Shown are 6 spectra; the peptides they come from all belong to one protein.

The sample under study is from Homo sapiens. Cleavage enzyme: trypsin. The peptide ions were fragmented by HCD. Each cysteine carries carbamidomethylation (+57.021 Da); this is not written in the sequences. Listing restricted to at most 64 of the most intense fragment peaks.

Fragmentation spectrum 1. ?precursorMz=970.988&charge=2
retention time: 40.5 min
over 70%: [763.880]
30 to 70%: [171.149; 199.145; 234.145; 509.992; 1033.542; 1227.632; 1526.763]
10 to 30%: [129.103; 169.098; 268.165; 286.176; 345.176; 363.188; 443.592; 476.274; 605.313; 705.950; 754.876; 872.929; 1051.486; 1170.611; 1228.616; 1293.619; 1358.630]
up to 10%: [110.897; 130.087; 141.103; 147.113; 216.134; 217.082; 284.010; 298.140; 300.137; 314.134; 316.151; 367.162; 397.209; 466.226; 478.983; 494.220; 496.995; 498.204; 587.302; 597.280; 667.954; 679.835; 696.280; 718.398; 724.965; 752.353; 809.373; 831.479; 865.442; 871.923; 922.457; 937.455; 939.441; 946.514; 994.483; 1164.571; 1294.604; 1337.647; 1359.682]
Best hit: VVSEPAMGHSDLLELESK [0.99]
Annotation:
147.113	y1
234.145	y2
363.188	y3
476.274	y4
605.313	y5
718.398	y6
831.479	y7
946.514	y8
1033.542	y9
1170.611	y10
1227.632	y11
679.835	y12++
1526.763	y14
763.880	y14++
871.923	y16++
199.145	b2
286.176	b3
129.103	y1-H2O
130.087	y1-NH3
216.134	y2-H2O
345.176	y3-H2O
587.302	y5-H2O
754.876	y14-H2O++
268.165	b3-H2O
397.209	b4-H2O
171.149	a2
141.103	PA-CO internal
169.098	PA internal
217.082	SE internal
298.140	EPA internal
300.137	PAM internal
314.134	SEP internal
316.151	VSE internal
494.220	PAMGH internal

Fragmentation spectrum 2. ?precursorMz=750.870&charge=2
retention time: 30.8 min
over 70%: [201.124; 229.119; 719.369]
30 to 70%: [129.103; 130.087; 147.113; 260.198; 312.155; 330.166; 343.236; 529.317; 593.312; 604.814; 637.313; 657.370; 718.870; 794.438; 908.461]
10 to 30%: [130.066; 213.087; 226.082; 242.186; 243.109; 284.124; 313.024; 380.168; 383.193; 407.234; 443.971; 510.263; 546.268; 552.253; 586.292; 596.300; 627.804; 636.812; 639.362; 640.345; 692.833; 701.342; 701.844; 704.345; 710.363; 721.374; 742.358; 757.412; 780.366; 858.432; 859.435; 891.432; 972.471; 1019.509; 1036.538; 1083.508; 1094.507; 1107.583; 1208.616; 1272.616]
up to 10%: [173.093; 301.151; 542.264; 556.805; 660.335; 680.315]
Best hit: VETAQNHQWM(+15.99)LK [0.99]
Annotation:
147.113	y1
260.198	y2
407.234	y3
593.312	y4
721.374	y5
858.432	y6
972.471	y7
586.292	y9++
1272.616	y10
636.812	y10++
701.342	y11++
229.119	b2
330.166	b3
780.366	b7
1094.507	b9
129.103	y1-H2O
130.087	y1-NH3
242.186	y2-H2O
343.236	y3-CH4SO
529.317	y4-CH4SO
657.370	y5-CH4SO
704.345	y5-NH3
794.438	y6-CH4SO
1036.538	y8-CH4SO
1083.508	y8-NH3
542.264	y8-NH3++
1208.616	y10-CH4SO
604.814	y10-CH4SO++
627.804	y10-H2O++
312.155	b3-H2O
383.193	b4-H2O
201.124	a2
718.870	parent-CH4SO++
742.358	parent-NH3++
173.093	TA internal
243.109	QN internal
301.151	TAQ internal
380.168	QNH internal
719.369	parent-CH4SO++ 13C
859.435	y6 13C

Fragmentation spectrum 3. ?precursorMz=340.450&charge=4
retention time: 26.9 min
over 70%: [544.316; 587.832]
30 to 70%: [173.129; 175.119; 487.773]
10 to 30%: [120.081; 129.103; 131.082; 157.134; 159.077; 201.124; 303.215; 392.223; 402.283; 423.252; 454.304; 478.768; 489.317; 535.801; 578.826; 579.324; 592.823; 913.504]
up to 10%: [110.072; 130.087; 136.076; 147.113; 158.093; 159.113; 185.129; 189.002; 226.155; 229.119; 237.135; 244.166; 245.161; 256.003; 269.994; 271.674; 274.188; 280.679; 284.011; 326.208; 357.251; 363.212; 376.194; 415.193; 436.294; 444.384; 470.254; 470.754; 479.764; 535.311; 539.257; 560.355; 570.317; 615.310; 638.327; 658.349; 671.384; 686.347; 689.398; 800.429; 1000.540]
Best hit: LASLEREASVKR [0.99]
Annotation:
175.119	y1
303.215	y2
402.283	y3
489.317	y4
245.161	y4++
560.355	y5
280.679	y5++
689.398	y6
423.252	y7++
487.773	y8++
544.316	y9++
363.212	y9+++
587.832	y10++
392.223	y10+++
185.129	b2
158.093	y1-NH3
271.674	y5-H2O++
671.384	y6-H2O
478.768	y8-H2O++
535.311	y9-H2O++
535.801	y9-NH3++
578.826	y10-H2O++
579.324	y10-NH3++
470.254	b9-H2O++
157.134	a2
244.166	a3
131.082	AS-CO internal
159.077	AS internal
173.129	SL-CO internal
201.124	SL internal
415.193	ERE internal

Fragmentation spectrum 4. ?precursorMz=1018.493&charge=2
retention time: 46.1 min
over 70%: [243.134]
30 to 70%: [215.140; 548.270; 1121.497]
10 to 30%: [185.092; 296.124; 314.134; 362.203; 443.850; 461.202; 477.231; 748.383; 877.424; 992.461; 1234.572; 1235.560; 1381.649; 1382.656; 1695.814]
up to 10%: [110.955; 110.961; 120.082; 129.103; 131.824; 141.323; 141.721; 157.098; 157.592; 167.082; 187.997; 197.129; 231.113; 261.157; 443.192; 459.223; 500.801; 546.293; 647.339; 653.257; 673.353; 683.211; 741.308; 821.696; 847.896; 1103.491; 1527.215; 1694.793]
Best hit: LEVPSEFLQ(+0.98)DETVADTNK [0.99]
Annotation:
261.157	y2
362.203	y3
477.231	y4
548.270	y5
647.339	y6
748.383	y7
877.424	y8
992.461	y9
1121.497	y10
1234.572	y11
1381.649	y12
1694.793	y15
847.896	y15++
243.134	b2
129.103	y1-H2O
459.223	y4-H2O
1103.491	y10-H2O
215.140	a2
157.098	PS-CO internal
167.082	PS-H2O internal
185.092	PS internal
197.129	VP internal
296.124	PSE-H2O internal
314.134	PSE internal
461.202	PSEF internal
120.082	imm. F
1382.656	y12 13C

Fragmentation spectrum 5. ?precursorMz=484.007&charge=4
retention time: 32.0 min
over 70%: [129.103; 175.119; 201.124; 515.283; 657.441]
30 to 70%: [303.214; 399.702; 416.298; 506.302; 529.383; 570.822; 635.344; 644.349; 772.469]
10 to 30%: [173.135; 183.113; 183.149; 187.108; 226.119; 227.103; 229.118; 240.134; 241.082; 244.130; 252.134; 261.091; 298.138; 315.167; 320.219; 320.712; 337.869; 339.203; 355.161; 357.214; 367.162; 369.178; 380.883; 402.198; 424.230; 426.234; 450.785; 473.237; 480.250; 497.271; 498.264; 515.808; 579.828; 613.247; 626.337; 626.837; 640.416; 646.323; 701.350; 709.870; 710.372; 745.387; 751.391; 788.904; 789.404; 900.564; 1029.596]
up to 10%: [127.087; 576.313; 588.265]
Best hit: KDISAMEEEKDQLIKR [0.99]
Annotation:
175.119	y1
303.214	y2
416.298	y3
529.383	y4
657.441	y5
772.469	y6
900.564	y7
450.785	y7++
579.828	y9++
644.349	y10++
709.870	y11++
745.387	y12++
788.904	y13++
244.130	b2
357.214	b3
515.283	b5
646.323	b6
640.416	y5-NH3
320.712	y5-NH3++
506.302	y8-H2O++
570.822	y9-H2O++
635.344	y10-H2O++
701.350	y11-NH3++
226.119	b2-H2O
227.103	b2-NH3
339.203	b3-H2O
426.234	b4-H2O
497.271	b5-H2O
183.113	IS-H2O internal
201.124	IS internal
229.118	DI internal
261.091	ME internal
710.372	y11++ 13C
789.404	y13++ 13C

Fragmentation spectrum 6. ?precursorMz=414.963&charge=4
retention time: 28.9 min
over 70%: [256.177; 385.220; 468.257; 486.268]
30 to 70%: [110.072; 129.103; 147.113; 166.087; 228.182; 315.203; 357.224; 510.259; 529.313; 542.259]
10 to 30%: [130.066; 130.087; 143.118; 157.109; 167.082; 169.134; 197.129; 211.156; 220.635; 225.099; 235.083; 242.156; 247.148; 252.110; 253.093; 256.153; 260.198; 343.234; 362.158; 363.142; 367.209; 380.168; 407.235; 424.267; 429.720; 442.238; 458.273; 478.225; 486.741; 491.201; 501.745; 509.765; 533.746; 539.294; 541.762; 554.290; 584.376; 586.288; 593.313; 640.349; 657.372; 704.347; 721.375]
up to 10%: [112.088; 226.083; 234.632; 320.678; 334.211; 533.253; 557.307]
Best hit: RVETAQNHQWM(+15.99)LK [0.99]
Annotation:
147.113	y1
260.198	y2
407.235	y3
593.313	y4
721.375	y5
429.720	y6++
486.741	y7++
586.288	y9++
256.177	b2
385.220	b3
486.268	b4
557.307	b5
129.103	y1-H2O
130.087	y1-NH3
343.234	y3-CH4SO
657.372	y5-CH4SO
704.347	y5-NH3
478.225	y7-NH3++
542.259	y8-NH3++
554.290	y9-CH4SO++
367.209	b3-H2O
468.257	b4-H2O
234.632	b4-H2O++
539.294	b5-H2O
228.182	a2
357.224	a3
458.273	a4
529.313	a5
252.110	NH internal
380.168	QNH internal
110.072	imm. H
112.088	imm. R-NH3

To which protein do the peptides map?
Intraflagellar transport protein 81 homolog (IFT81, Q8WYA0).

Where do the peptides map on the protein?
LEVPSEFLQDETVADTNK (125-142), KDISAMEEEKDQLIKR (173-188), RVETAQNHQWMLK (195-207), VETAQNHQWMLK (196-207), VVSEPAMGHSDLLELESK (298-315), LASLEREASVKR (369-380).

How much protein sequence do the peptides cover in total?
Coverage: 77 of 676 residues, 11%.